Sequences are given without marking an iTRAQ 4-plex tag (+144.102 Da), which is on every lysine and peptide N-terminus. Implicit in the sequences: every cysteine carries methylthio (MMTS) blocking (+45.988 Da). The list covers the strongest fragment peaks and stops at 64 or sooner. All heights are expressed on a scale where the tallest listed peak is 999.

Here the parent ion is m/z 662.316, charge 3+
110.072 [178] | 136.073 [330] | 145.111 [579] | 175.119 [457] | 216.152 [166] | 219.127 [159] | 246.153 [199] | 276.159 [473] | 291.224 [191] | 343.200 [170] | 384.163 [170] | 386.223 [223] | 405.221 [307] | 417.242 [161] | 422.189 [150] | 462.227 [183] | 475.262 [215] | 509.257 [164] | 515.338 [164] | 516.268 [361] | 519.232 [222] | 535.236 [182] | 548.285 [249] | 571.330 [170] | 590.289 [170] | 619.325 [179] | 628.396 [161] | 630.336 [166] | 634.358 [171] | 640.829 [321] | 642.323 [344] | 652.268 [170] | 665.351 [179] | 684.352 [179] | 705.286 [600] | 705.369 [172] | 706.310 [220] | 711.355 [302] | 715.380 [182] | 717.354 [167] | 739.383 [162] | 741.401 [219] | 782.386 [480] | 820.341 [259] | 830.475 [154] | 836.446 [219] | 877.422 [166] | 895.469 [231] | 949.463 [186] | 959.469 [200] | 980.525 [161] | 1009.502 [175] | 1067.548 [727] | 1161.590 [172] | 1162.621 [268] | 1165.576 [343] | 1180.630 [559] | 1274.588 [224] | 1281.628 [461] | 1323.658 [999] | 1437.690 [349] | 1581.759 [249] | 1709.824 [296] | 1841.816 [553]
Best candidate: MEGGADDRNIAYMIER - high, 99%
Elemental formula: C79[13C]3H133N24[15N]O28S2; Calculated mass: 1983.9264 Da; Explained intensity: 28%; Bonds covered: 11 of 15; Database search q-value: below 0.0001; From protein: Ribulose bisphosphate carboxylase (DN052_15030, A0A2W1KBX3); Position in protein: 330-345; Species: Acidithiobacillus ferrooxidans; Neutral mass: 1983.926 Da; Order not shown by the fragments: E2-G4, A5-D6, I14-E15
Assigned peaks:
110.072 [178] ? | 136.073 [330] immonium Y | 145.111 [579] intact tag | 175.119 [457] y1 | 216.152 [166] ? | 219.127 [159] ? | 246.153 [199] ? | 276.159 [473] ? | 291.224 [191] ? | 343.200 [170] ? | 384.163 [170] ? | 386.223 [223] ? | 405.221 [307] ? | 417.242 [161] y3 | 422.189 [150] ? | 462.227 [183] ? | 475.262 [215] ? | 509.257 [164] ? | 515.338 [164] ? | 516.268 [361] ? | 519.232 [222] b4 | 535.236 [182] ? | 548.285 [249] y4 | 571.330 [170] ? | 590.289 [170] ? | 619.325 [179] ? | 628.396 [161] ? | 630.336 [166] ? | 634.358 [171] ? | 640.829 [321] y10^2 | 642.323 [344] ? | 652.268 [170] ? | 665.351 [179] ? | 684.352 [179] ? | 705.286 [600] b6 | 705.369 [172] ? | 706.310 [220] ? | 711.355 [302] y5 | 715.380 [182] ? | 717.354 [167] ? | 739.383 [162] ? | 741.401 [219] ? | 782.386 [480] y6 | 820.341 [259] b7 | 830.475 [154] ? | 836.446 [219] ? | 877.422 [166] ? | 895.469 [231] y7 | 949.463 [186] ? | 959.469 [200] ? | 980.525 [161] ? | 1009.502 [175] y8 | 1067.548 [727] ? | 1161.590 [172] ? | 1162.621 [268] ? | 1165.576 [343] ? | 1180.630 [559] ? | 1274.588 [224] b11 | 1281.628 [461] ? | 1323.658 [999] ? | 1437.690 [349] ? | 1581.759 [249] ? | 1709.824 [296] y15 | 1841.816 [553] ?

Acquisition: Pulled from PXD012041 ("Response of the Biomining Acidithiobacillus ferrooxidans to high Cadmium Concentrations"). The specimen is from Acidithiobacillus ferrooxidans ATCC 53993. Digestion of the proteins employed trypsin. Instrument = TripleTOF 5600.